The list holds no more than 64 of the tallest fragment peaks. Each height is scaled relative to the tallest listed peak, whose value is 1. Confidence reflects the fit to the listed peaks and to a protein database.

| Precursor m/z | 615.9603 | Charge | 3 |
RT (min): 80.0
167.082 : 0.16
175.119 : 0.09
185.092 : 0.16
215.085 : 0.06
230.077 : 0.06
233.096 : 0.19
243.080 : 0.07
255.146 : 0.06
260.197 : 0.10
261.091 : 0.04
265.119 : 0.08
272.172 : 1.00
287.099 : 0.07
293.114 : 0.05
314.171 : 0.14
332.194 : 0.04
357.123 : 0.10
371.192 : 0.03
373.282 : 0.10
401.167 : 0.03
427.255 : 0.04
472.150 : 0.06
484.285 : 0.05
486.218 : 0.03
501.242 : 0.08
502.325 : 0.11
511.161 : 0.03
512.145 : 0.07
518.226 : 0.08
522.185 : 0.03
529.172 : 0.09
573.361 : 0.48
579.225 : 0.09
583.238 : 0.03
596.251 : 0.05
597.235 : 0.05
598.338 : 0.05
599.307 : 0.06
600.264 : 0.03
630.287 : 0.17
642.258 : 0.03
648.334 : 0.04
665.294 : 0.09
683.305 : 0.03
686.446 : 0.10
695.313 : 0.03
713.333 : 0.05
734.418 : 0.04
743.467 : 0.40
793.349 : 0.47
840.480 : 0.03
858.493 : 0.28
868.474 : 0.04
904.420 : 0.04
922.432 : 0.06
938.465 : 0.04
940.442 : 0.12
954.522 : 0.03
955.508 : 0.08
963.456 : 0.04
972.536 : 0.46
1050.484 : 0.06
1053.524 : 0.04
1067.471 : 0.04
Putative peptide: EYKDFLSGIYENDPR
Reliability: high
Precursor mass error: +0.5 ppm
Share of listed intensity explained: 37%
Bonds covered: 11 of 14
What each peak is:
167.082 : 0.16 ?
175.119 : 0.09 y1
185.092 : 0.16 ?
215.085 : 0.06 ?
230.077 : 0.06 ?
233.096 : 0.19 ?
243.080 : 0.07 ?
255.146 : 0.06 y2-NH3
260.197 : 0.10 ?
261.091 : 0.04 ?
265.119 : 0.08 a2
272.172 : 1.00 y2
287.099 : 0.07 ?
293.114 : 0.05 b2
314.171 : 0.14 ?
332.194 : 0.04 ?
357.123 : 0.10 ?
371.192 : 0.03 ?
373.282 : 0.10 ?
401.167 : 0.03 ?
427.255 : 0.04 ?
472.150 : 0.06 ?
484.285 : 0.05 ?
486.218 : 0.03 ?
501.242 : 0.08 y4
502.325 : 0.11 ?
511.161 : 0.03 ?
512.145 : 0.07 ?
518.226 : 0.08 b4-H2O
522.185 : 0.03 YEND internal
529.172 : 0.09 ?
573.361 : 0.48 ?
579.225 : 0.09 ?
583.238 : 0.03 ?
596.251 : 0.05 ?
597.235 : 0.05 ?
598.338 : 0.05 ?
599.307 : 0.06 ?
600.264 : 0.03 ?
630.287 : 0.17 y5
642.258 : 0.03 ?
648.334 : 0.04 ?
665.294 : 0.09 b5-H2O
683.305 : 0.03 b5
686.446 : 0.10 ?
695.313 : 0.03 ?
713.333 : 0.05 y12++
734.418 : 0.04 ?
743.467 : 0.40 ?
793.349 : 0.47 y6
840.480 : 0.03 ?
858.493 : 0.28 ?
868.474 : 0.04 ?
904.420 : 0.04 ?
922.432 : 0.06 b8-H2O
938.465 : 0.04 ?
940.442 : 0.12 b8
954.522 : 0.03 ?
955.508 : 0.08 ?
963.456 : 0.04 y8
972.536 : 0.46 ?
1050.484 : 0.06 y9
1053.524 : 0.04 b9
1067.471 : 0.04 ?

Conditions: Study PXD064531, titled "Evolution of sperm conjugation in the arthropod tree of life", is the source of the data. Digestion of the proteins employed trypsin. Instrument | Orbitrap Fusion Lumos.